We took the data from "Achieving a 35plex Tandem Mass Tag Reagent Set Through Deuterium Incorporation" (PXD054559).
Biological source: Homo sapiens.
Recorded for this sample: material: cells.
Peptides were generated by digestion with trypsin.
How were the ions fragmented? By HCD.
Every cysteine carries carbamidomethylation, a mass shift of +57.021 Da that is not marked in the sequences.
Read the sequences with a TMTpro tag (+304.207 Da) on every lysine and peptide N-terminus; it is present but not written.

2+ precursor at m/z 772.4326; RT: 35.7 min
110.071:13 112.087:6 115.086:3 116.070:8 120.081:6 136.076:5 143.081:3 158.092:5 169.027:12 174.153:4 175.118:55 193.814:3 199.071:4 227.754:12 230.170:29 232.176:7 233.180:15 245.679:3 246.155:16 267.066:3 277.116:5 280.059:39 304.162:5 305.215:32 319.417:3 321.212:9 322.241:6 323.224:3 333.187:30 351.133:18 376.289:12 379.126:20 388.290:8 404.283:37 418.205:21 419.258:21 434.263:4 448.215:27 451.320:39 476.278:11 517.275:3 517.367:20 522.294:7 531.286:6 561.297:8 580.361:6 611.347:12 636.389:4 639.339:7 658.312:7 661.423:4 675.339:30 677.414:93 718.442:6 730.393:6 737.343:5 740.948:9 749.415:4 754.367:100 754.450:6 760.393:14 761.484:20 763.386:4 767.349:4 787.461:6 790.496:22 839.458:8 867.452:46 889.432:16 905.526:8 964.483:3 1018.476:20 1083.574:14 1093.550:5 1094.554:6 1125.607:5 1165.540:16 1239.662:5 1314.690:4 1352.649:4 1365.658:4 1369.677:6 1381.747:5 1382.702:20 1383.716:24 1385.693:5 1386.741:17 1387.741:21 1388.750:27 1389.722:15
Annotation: b4 = 754.367; y3 = 677.414; b5 = 867.452; y1 = 451.320; intact tag = 305.215; y4 = 790.496; b1 = 419.258; a3 = 611.347; b2 = 476.278; y5 = 905.526; a5 = 839.458; b3 = 639.339; b7 isotope = 1094.554; y2 = 580.361; b4-NH3 = 737.343; y7 = 1125.607; Y immonium = 136.076; b7 = 1093.550
Plausible peptides:
1. NGYDLPEK (99%)
Mods: only the fixed ones | Elemental formula: C57[13C]14H112N12[15N]4O21 | Calculated mass: 1542.8539 Da | Precursor error: -2.1 ppm | Matched intensity: 34% | Bond coverage: 7 of 7 | Protein match: RalBP1-associated Eps domain-containing protein 1 (REPS1, Q96D71) | Location: 355-362 | Protein's organism: Homo sapiens | Order not shown by the fragments: none